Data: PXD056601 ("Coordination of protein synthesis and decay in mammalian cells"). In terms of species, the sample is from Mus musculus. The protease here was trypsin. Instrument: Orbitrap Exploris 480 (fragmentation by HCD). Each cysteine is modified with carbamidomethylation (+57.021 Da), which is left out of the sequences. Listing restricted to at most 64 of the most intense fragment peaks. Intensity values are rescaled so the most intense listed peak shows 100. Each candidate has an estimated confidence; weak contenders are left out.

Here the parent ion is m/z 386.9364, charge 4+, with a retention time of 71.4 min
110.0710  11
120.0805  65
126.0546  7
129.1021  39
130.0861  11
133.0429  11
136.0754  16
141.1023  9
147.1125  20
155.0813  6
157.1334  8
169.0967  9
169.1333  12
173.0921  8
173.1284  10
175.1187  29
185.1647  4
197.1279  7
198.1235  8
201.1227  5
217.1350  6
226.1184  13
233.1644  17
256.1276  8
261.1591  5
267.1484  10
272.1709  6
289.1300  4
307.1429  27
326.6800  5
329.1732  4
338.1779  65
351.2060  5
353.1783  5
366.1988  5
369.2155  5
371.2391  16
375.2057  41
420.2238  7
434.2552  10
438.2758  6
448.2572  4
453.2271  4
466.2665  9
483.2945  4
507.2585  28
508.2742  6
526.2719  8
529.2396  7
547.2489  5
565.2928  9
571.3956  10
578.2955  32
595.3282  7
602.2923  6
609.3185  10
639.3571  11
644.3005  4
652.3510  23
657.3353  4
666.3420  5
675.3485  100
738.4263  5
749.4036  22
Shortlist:
#1 MLDKEDFTMMKR - 0.90
Modifications: none
Chemical formula: C65H109N17O20S3
Error: -2.1 ppm
Matched intensity: 15%
Backbone bonds with an ion: 5 of 11
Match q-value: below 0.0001
Protein match: Glycogen [starch] synthase, muscle (Gys1, Q9Z1E4)
Position in protein: 419-430
Organism: Mus musculus
Residues whose order the peaks leave open: M1-K4, E5-F7, M10-K11
Fragment ions:
120.0805 imm. F
175.1187 y1
217.1350 a2
434.2552 y3
529.2396 y8^2+
565.2928 y4
666.3420 y5
Probable second peptide in the scan: IFFPGSHPVR/3 at m/z 386.21, with b2 261.1591, y3 371.2391, y5 595.3282, y6 652.3510, y7 749.4036